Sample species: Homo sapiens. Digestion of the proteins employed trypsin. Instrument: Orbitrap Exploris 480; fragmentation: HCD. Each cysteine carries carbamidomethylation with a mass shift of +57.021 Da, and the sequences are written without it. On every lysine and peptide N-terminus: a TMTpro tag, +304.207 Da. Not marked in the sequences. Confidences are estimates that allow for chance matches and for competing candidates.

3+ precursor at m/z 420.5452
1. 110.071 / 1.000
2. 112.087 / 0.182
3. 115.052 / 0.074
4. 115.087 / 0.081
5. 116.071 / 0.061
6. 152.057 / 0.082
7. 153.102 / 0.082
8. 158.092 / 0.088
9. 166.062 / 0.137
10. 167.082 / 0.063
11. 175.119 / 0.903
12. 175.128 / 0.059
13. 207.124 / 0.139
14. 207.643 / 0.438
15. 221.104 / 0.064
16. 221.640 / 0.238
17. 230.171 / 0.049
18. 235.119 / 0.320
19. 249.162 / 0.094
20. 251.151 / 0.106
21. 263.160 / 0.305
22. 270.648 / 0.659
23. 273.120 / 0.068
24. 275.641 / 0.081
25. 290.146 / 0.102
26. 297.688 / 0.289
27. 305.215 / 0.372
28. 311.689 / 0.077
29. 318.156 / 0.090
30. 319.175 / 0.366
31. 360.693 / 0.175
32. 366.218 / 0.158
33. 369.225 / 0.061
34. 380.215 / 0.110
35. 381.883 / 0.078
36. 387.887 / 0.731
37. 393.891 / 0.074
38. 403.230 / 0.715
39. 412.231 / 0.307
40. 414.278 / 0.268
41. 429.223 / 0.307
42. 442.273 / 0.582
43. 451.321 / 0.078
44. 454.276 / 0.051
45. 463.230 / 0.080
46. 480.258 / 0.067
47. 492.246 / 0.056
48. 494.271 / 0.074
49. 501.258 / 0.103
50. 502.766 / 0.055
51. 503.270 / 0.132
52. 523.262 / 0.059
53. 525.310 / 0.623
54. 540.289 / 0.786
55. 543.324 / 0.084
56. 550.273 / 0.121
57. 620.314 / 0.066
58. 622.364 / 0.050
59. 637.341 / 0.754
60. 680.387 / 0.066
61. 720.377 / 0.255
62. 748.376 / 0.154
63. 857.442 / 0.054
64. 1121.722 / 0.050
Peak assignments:
110.071: imm. H
175.119: y1+
540.289: y4+
637.341: y5+
387.887: prec-H3PO4+++
403.230: y3+
270.648: y4++
525.310: b2-H3PO4+
442.273: b1+
305.215: whole tag
319.175: y5++
235.119: internal PH
263.160: b2-H3PO4++
414.278: a1+
720.377: y6-H3PO4+
221.640: b1++
112.087: imm. R-NH3
360.693: y6-H3PO4++
207.124: internal PH-CO
380.215: b4-H3PO4++
251.151: internal HL
290.146: y2+
158.092: y1-NH3+
463.230: internal PHLD
311.689: b3-H3PO4++
494.271: b6-H3PO4++
273.120: y2-NH3+
620.314: y5-NH3+
523.262: y4-NH3+
622.364: b3-H3PO4+
Call: HT(+79.97)PHLDR
Probability: 0.99
Other candidates: none in contention
Chemical formula: C45[13C]7H84N15[15N]2O17P; Monoisotopic mass: 1258.6144 Da; Precursor mass error: -0.5 ppm; Cleavages seen: 6 of 6; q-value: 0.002; From protein: Hepatocyte growth factor receptor (MET, P08581); Protein positions: 976-982; Observed mass: 1258.614 Da; Peptide ends: one end was not made by the enzyme